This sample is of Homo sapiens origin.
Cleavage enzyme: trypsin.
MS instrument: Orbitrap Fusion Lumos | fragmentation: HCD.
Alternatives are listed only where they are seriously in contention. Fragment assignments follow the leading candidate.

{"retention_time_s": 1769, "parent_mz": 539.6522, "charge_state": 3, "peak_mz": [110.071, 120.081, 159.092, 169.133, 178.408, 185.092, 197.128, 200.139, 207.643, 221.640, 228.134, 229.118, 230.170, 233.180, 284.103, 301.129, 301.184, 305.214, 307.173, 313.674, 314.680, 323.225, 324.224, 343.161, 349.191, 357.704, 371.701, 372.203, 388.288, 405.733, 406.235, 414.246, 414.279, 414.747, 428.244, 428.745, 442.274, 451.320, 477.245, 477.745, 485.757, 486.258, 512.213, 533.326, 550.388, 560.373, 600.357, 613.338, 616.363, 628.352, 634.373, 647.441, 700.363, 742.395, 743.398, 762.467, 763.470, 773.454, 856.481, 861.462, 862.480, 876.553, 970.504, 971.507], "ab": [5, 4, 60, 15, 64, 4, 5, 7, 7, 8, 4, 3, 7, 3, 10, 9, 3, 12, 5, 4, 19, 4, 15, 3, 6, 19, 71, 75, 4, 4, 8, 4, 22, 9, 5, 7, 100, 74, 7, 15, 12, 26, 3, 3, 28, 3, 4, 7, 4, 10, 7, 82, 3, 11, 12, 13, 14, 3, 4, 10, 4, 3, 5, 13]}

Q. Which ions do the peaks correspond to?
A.
451.320  y1
550.388  y2
647.441  y3
324.224  y3^2
762.467  y4
442.274  b1
221.640  b1^2
628.352  b2
314.680  b2^2
742.395  b3
371.701  b3^2
428.244  b4^2
970.504  b5
485.757  b5^2
477.245  b5-17^2
414.279  a1
600.357  a2
169.133  int PV-28
197.128  int PV
200.139  int NI-28
228.134  int NI
229.118  int ID
301.129  int WN
343.161  int NID
110.071  H immonium
159.092  W immonium
305.214  whole tag

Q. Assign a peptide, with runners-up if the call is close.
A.
1. (+304.21)-HWNIDPVK(+304.21): 99%

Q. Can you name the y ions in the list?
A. y1, y2, y3 and y4.